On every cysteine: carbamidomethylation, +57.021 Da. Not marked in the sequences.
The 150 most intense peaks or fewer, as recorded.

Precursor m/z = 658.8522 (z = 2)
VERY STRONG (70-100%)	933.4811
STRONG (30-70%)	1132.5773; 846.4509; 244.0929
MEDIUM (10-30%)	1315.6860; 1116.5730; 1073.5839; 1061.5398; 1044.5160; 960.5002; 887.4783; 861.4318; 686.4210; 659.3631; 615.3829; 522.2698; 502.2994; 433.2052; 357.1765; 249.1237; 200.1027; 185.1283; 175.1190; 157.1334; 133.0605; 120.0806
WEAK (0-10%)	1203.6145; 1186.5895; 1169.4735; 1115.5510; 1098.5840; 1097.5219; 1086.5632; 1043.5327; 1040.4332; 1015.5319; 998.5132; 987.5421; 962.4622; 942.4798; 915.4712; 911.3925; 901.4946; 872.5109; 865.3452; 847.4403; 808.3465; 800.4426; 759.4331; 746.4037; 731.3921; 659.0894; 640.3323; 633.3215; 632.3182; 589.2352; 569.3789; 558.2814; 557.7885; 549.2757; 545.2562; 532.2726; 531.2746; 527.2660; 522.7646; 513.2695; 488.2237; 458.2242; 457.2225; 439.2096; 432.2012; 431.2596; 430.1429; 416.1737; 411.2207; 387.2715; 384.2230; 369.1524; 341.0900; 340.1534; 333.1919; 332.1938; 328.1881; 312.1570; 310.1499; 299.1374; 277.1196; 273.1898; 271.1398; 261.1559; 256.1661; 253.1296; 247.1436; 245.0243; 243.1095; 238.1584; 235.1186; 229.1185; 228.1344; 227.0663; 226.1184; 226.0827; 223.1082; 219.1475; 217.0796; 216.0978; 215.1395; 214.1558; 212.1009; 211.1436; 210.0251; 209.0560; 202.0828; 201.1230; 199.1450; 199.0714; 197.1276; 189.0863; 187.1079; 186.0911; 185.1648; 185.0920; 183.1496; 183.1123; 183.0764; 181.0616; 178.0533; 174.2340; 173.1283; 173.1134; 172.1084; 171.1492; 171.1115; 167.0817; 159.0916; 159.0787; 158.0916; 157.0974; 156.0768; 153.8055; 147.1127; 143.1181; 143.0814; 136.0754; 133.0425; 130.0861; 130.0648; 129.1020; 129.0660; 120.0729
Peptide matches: {"LAAQSCALS(+27.99)LVR": "70%"}
Precursor neutral mass: 1315.690 Da
Labelled peaks: imm(C(cam)) = 133.0425, int(AA) = 143.0814, a2 = 157.1334, y1-NH3 = 158.0916, int(AQ-CO) = 172.1084, y1 = 175.1190, b2 = 185.1283, int(AQ) = 200.1027, int(LS(+27.99)-CO) = 201.1230, int(QS) = 216.0978, int(LS(+27.99)) = 229.1185, b3-H2O = 238.1584, b3 = 256.1661, int(AAQ) = 271.1398, int(S(+27.99)LV) = 328.1881, b4 = 384.2230, y3 = 387.2715, y4 = 502.2994, y9-H2O++ = 522.2698, y9-NH3++ = 522.7646, y9++ = 531.2746, y10-H2O++ = 557.7885, y10-NH3++ = 558.2814, y5 = 615.3829, y6 = 686.4210, y7 = 846.4509, y8-H2O = 915.4712, y8 = 933.4811, y9-NH3 = 1044.5160, y9 = 1061.5398, y10-NH3 = 1115.5510, y10 = 1132.5773, y11-NH3 = 1186.5895, y11 = 1203.6145

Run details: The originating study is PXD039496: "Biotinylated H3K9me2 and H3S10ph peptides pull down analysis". The specimen is from Mus musculus. The sample: strain: EGFP-SSC cell line; material: spermatogonial stem cell lysate; treatment: H3K9me2 peptide bait; time: 48 h differentiation co-culture; extract: biotin-streptavidin peptide pull-down, on-bead digest. The protease here was trypsin. Instrument used: Orbitrap Fusion Lumos. Multiply charged fragments may be listed at their singly charged m/z, since the data were charge-deconvoluted.